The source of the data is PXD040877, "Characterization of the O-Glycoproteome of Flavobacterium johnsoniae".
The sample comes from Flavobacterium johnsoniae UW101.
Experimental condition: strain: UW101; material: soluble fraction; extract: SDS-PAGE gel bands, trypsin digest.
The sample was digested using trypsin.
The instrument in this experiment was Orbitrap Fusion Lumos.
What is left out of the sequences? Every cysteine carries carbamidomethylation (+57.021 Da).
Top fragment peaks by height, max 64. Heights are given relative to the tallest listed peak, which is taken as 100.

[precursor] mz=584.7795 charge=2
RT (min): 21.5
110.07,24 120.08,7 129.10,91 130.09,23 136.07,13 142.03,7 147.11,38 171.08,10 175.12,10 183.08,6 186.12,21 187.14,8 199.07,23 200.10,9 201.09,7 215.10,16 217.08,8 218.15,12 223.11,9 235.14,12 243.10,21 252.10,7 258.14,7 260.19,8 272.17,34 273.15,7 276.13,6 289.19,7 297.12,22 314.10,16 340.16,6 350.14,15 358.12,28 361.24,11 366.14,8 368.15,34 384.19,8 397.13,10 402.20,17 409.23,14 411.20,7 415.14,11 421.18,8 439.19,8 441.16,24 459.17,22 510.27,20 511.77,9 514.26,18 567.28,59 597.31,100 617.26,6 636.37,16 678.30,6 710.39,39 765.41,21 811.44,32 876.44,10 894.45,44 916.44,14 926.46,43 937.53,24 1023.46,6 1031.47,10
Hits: {"[+26.0157]-TDDTISTHPR": "85%"}
Calculated monoisotopic mass: 1167.5520 Da; Precursor error: -6.5 ppm; Explained intensity: 36%; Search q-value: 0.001; Species: Flavobacterium johnsoniae; Order not shown by the fragments: T1-D2
Peak annotations: 110.07: Imm-H; 175.12: y1; 215.10: a2; 243.10: b2; 272.17: y2; 358.12: b3; 409.23: y3; 441.16: b4-18; 459.17: b4; 510.27: y4; 597.31: y5; 710.39: y6; 811.44: y7; 926.46: y8